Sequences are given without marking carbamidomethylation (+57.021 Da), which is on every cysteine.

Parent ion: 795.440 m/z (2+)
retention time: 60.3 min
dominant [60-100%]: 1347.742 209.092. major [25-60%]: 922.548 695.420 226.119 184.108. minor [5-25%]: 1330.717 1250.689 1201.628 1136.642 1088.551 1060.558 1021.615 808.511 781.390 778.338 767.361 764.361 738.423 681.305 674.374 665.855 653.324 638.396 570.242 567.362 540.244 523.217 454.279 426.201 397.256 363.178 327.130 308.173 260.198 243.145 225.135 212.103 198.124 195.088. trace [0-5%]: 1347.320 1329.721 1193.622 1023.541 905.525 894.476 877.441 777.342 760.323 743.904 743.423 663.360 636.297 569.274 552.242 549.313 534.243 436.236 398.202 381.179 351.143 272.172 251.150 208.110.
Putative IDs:
1. NKPNDVNLGAIGHLK, probability 99%
Mods: none
Molecular formula: C69H116N22O21
Calculated mass: 1588.8685 Da
Matched intensity: 70%
Backbone bonds with an ion: 13 of 14
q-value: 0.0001
Observed mass: 1588.865 Da
Order taken from the database: L14-K15
Peaks accounted for:
184.108,internal PN-CO
195.088,internal GH
212.103,internal PN
225.135,b2-H2O
226.119,b2-NH3
243.145,b2
251.150,internal HL
260.198,y2
308.173,internal IGH
327.130,internal PND
397.256,y3
426.201,internal PNDV
436.236,b4-H2O
454.279,y4
540.244,internal PNDVN
552.242,b5-NH3
567.362,y5
569.274,b5
638.396,y6
653.324,internal PNDVNL
665.855,b13^2
674.374,y13^2
695.420,y7
738.423,y14^2
764.361,b7-H2O
808.511,y8
905.525,y9-NH3
922.548,y9
1021.615,y10
1136.642,y11
1193.622,b12
1250.689,y12
1329.721,y13-H2O
1330.717,y13-NH3
1347.742,y13

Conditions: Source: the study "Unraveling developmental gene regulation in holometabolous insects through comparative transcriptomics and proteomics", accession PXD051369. organism=Bombyx mori. Recorded for this sample: material: whole animal; time: egg, freshly laid (white); stage: egg. Protease used: trypsin. MS2 spectra: HCD, acquired on Orbitrap Exploris 480.